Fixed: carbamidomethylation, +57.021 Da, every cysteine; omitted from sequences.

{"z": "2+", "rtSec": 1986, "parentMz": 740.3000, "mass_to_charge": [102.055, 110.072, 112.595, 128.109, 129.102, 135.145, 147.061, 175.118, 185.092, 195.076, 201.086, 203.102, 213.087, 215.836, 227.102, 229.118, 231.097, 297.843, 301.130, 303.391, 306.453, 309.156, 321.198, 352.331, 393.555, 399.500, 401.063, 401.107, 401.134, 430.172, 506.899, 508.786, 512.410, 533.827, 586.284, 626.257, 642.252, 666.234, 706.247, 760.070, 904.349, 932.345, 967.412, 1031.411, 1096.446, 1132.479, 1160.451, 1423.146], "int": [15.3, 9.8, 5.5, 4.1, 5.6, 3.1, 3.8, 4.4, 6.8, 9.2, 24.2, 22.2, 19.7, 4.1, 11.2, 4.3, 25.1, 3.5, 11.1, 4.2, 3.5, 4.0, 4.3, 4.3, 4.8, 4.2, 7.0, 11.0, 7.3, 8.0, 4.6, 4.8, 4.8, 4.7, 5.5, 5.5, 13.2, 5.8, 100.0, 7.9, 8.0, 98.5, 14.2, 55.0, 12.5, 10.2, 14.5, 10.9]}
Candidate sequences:
1. HYEM[Oxidation]EPEVETEA - 0.99
Modifications: oxidation on M4; Calculated mass: 1478.5871 Da; Mass error: -1.1 ppm; Matched intensity: 71%; Backbone bonds with an ion: 6 of 11; Order not fixed by the main ion series: H1-Y2, M4-E5, P6-E7, T10-A12
Fragment ions:
301.13: b2
430.17: b3
706.25: b5
932.35: b7
1031.41: b8
1160.45: b9
201.09: y2-H2O
642.25: b5-CH4SO
967.41: b8-CH4SO
904.35: a7
203.10: internal ET-CO
213.09: internal ET-H2O
227.10: internal EP
229.12: internal EV
231.10: internal ET
102.06: immonium E
110.07: immonium H

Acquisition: Species of origin: Schistosoma mansoni. Experimental condition: material: esophageal fragment of adult worm; time: adult, 45 days after mouse infection. Protease for the digest: trypsin. Spectra from Q Exactive HF.